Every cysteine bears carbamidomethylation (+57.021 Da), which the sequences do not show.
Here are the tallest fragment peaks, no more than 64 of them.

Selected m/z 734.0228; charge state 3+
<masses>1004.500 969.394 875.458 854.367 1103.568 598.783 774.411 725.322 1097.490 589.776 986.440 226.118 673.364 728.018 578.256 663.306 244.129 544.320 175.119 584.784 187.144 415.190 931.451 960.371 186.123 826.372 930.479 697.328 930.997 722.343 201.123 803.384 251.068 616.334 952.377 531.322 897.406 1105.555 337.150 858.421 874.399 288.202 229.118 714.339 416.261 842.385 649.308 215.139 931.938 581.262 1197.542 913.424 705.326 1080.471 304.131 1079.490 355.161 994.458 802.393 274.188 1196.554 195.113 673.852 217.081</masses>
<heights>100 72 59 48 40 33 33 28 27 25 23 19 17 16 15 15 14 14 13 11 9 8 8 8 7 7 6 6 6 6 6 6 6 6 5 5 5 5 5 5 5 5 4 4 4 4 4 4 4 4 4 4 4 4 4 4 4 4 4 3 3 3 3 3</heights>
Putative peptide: REEYFEDKVETTEQQIR [99%]
Modified residues: none; Chemical formula: C94H146N26O35; Cleavages seen: 14 of 16; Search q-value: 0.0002; From protein: Uncharacterized protein (pdam_00015222, A0A3M6TAZ4); Position in protein: 175-191; Measured neutral mass: 2199.047 Da; Order not fixed by the main ion series: R1-E3
Assignments:
175.119,y1
201.123,VE-CO internal
229.118,VE internal
244.129,DK internal
288.202,y2
415.190,b3
416.261,y3
544.320,y4
578.256,b4
589.776,b9-H2O++
598.783,b9++
616.334,y10++
663.306,b10++
673.364,y5
673.852,y11++
697.328,a5
725.322,b5
728.018,precursor-H2O+++
774.411,y6
803.384,y13-NH3++
826.372,a6
854.367,b6
875.458,y7
969.394,b7
1004.500,y8
1080.471,b8-NH3
1097.490,b8
1103.568,y9
1196.554,b9

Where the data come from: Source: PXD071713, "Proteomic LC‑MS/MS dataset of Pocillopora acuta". Origin (species): Pocillopora acuta. Sample details: material: whole larvae (pool of 10); time: stage 4 settler. Proteins were subjected to digestion with trypsin. Measured on Q Exactive HF (HCD).